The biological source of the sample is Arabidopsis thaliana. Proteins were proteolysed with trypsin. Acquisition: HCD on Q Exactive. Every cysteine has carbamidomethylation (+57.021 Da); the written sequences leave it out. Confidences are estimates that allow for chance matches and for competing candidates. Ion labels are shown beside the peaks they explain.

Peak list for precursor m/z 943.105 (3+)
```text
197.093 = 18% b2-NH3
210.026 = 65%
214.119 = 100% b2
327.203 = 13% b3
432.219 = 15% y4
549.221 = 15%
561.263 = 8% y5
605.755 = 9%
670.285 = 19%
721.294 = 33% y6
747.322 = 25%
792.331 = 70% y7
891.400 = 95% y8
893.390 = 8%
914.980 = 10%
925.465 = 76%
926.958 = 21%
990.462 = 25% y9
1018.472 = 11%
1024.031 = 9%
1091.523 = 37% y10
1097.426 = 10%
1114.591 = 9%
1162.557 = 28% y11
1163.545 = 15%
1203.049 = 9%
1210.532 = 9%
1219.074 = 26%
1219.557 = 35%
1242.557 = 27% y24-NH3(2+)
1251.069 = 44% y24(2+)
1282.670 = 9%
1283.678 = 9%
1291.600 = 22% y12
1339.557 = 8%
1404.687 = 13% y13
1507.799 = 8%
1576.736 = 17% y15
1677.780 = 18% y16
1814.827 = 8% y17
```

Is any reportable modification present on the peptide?
Yes, the peptide bears oxidation on M8.

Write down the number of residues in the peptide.
Residues: 27.

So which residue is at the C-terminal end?
R (arginine).

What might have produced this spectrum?
VNLPNGDM[+15.9949]VGHTGDIEATVVACEAADR
Confidence: 0.98
Alternative assignments: none